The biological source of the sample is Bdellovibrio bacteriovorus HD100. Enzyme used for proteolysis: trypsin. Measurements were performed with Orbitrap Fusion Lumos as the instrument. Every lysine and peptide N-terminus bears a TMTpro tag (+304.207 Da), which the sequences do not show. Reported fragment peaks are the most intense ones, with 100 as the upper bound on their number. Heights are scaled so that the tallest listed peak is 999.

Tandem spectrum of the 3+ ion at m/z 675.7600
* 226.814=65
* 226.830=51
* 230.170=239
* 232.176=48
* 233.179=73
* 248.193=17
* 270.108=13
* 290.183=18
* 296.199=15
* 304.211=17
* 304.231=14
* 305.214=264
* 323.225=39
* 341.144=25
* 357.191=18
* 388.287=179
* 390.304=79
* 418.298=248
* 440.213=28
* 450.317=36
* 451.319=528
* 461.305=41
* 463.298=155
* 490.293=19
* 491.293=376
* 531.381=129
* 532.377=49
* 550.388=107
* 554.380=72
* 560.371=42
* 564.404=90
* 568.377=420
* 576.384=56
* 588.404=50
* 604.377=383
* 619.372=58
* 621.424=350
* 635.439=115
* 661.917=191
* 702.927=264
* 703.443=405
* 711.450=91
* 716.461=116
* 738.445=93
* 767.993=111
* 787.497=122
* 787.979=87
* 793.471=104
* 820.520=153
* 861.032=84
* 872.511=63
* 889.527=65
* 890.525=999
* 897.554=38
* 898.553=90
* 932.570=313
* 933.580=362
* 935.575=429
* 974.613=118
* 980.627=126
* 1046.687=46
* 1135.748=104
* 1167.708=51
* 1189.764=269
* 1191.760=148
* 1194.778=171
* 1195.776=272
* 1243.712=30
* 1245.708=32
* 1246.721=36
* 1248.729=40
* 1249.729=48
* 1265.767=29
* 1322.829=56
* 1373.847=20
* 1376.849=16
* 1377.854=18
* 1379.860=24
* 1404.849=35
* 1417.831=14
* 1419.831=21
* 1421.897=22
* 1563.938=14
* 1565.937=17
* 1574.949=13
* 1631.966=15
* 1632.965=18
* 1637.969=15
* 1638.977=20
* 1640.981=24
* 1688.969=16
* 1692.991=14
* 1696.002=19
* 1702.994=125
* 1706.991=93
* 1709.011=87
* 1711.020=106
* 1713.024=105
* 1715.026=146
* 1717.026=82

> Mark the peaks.
| m/z | ion |
|---|---|
| 890.525 | y6 |
| 451.319 | y1 |
| 568.377 | b4²⁺ |
| 703.443 | b3 |
| 604.377 | b2 |
| 491.293 | b1 |
| 621.424 | y3 |
| 305.214 | tag ion |
| 702.927 | b7²⁺ |
| 661.917 | y7²⁺ |
| 463.298 | a1 |
| 767.993 | y9²⁺ |
| 550.388 | y2 |
| 793.471 | y5 |
| 1135.748 | b4 |
| 738.445 | b8²⁺ |
| 711.450 | y8²⁺ |
| 787.979 | b9²⁺ |
| 872.511 | y6-H2O |
| 576.384 | a2 |
| 1322.829 | y7 |
| 532.377 | y2-H2O |
| 1404.849 | b7 |
| 440.213 | internal PGDAV |
| 341.144 | internal PGDA |
| 1421.897 | y8 |
| 1377.854 | a7 M+1 |
| 1376.849 | a7 |
| 1574.949 | b9 |
| 270.108 | internal PGD |

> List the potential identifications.
WLVKPGDAVK
Conf.: 99%
Other contenders: none in contention